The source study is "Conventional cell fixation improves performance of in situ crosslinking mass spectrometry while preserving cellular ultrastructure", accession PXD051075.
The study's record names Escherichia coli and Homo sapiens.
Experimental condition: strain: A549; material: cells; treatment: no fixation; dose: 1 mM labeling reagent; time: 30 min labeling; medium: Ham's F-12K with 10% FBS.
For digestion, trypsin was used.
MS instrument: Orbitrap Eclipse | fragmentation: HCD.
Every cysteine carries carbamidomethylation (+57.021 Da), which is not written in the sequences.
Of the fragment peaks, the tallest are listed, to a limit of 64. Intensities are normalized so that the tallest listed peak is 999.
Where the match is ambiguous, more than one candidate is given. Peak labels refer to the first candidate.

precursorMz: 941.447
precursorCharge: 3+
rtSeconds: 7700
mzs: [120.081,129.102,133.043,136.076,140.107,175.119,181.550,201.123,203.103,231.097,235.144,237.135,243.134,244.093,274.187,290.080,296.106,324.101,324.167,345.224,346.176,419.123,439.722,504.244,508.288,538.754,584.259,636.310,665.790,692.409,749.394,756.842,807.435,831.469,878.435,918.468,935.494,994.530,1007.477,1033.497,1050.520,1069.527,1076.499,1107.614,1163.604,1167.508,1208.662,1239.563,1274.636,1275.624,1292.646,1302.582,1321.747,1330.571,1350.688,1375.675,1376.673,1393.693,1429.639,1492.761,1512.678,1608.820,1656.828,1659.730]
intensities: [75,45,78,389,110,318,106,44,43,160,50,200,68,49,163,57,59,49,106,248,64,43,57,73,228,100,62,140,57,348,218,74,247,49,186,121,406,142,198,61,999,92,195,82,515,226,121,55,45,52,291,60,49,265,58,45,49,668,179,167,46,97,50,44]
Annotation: 175.119: y1 +R, 274.187: y2 +V, 345.224: y3 +A, 508.288: y4 +Y, 692.409: y5 +K[Propionyl], 807.435: y6 +D, 935.494: y7 +Q, 1050.520: y8 +D, 1163.604: y9 +I, 1292.646: y10 +E, 1393.693: y11 +T, 1492.761: y12 +V, 237.135: b2 +VH, 324.167: b3 +S, 636.310: b7, 749.394: b8 +L, 878.435: b9 +E, 439.722: b9²⁺, 1007.477: b10 +E, 504.244: b10²⁺, 1167.508: b11 +C, 584.259: b11²⁺, 1330.571: b12 +Y, 665.790: b12²⁺, 1429.639: b13 +V, 1659.730: b15 +TE, 1239.563: b21²⁺, 918.468: y7-NH3, 1033.497: y8-NH3, 1274.636: y10-H2O, 1275.624: y10-NH3, 1375.675: y11-H2O, 1376.673: y11-NH3, 1512.678: b14-H2O, 756.842: b14-H2O²⁺, 1302.582: a12, 201.123: VT internal, 203.103: TE-CO internal, 231.097: TE internal, 243.134: LE internal, 244.093: DQ internal, 290.080: EC internal, 296.106: CY-CO internal, 324.101: CY internal, 419.123: EEC internal, 133.043: imm C(cam), 136.076: imm Y
Best candidate: VHSPSGALEECYVTEIDQDK[Propionyl]YAVR (fairly high)
PTMs: propionylation on K20; Theoretical neutral mass: 2821.3229 Da; Share of listed intensity explained: 85%; Backbone bonds with an ion: 19 of 23; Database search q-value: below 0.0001; Source protein: Filamin-A (FLNA, P21333); Position in protein: 2368-2391; Species: Homo sapiens; Observed mass: 2821.319 Da; Order not fixed by the main ion series: V1-H2, P4-A7